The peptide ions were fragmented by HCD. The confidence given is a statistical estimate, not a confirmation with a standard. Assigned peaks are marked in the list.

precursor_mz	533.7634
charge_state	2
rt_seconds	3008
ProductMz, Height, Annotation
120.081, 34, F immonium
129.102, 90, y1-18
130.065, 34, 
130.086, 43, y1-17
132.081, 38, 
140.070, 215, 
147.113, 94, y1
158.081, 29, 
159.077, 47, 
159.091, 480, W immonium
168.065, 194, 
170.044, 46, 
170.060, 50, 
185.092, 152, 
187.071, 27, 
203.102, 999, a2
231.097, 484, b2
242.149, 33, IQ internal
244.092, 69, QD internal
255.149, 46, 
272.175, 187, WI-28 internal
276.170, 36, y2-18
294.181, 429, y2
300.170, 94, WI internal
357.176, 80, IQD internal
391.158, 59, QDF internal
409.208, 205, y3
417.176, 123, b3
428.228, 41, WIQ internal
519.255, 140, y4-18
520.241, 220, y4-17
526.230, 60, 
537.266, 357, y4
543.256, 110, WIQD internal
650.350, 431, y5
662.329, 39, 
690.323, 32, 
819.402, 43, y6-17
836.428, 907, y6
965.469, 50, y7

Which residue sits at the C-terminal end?
Lysine (K)

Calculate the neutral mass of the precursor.
1065.512 Da. Working: subtract the proton mass 1.00728 from the m/z, then multiply by 2.

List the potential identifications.
1. TEWIQDFK (confidence 99%)

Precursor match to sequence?
Since the calculated m/z is 533.7638, the error works out to -0.8 ppm.

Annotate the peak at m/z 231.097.
For m/z 231.097, the assignment is b2: the first 2 residues (TE), charge 1+.